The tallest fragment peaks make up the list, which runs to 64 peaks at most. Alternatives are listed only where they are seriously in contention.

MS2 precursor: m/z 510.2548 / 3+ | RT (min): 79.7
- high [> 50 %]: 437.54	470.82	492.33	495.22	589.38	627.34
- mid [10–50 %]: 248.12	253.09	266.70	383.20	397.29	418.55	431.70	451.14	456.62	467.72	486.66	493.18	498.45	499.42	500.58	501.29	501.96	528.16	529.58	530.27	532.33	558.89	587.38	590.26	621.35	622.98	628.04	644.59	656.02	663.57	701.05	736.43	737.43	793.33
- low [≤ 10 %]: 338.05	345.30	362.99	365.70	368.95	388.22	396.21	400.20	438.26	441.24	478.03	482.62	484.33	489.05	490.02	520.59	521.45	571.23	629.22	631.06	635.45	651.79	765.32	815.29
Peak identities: 532.33 [y4], 266.70 [y4^2+], 589.38 [y5 +G], 736.43 [y6 +F], 368.95 [y6^2+], 437.54 [y7^2+ +H], 501.29 [y8^2+ +Q], 558.89 [y9^2+ +D], 627.34 [y10^2+ +H], 701.05 [y11^2+ +F], 528.16 [b4], 793.33 [b6 +QH], 397.29 [b6^2+], 470.82 [b7^2+ +F], 499.42 [b8^2+ +G], 621.35 [b10^2+ +PF], 388.22 [b6-H2O^2+], 248.12 [a2], 590.26 [y5 isotope], 737.43 [y6 isotope]
First choice: (+57.02)-AFHDQHFGPFLR
Est. probability: 85%
PTMs: carbamidomethylation on the N-terminus
Formula: C72H97N21O17
Monoisotopic mass: 1527.7371 Da
Precursor error: +3.6 ppm
Intensity explained: 48%
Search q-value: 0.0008
Source protein: NPC1 like intracellular cholesterol transporter 1 (NPC1L1, A0A8C0TPF8)
Precursor neutral mass: 1527.743 Da

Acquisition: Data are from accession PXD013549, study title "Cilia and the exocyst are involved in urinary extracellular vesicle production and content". Derived from Canis lupus familiaris. Conditions of this sample: strain: MDCK; material: extracellular vesicles from conditioned medium; medium: MEM with 5% exosome-depleted FBS; extract: ultracentrifugation pellet, tryptic digest. Enzyme used for proteolysis: trypsin. Instrument of acquisition: LTQ Orbitrap Elite. Expect fragment mass errors of up to 0.5 m/z.